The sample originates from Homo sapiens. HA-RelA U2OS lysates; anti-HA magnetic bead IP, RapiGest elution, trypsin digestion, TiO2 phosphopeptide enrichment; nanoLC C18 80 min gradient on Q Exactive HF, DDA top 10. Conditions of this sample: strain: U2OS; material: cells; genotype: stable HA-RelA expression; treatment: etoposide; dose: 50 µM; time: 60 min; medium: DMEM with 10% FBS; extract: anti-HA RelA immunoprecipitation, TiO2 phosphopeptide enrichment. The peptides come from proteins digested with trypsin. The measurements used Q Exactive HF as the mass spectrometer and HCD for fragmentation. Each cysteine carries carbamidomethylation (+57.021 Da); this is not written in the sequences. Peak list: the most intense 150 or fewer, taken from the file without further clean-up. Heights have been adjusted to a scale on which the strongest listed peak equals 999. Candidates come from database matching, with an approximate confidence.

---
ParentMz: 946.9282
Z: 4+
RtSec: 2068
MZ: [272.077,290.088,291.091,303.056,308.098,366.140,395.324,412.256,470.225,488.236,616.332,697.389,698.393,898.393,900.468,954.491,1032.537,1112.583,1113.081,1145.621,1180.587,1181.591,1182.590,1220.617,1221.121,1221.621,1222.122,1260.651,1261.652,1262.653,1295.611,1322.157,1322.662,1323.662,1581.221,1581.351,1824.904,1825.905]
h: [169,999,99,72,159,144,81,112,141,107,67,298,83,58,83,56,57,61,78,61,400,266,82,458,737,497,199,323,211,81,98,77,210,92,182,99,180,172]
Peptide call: not identified
Neutral mass: 3783.684 Da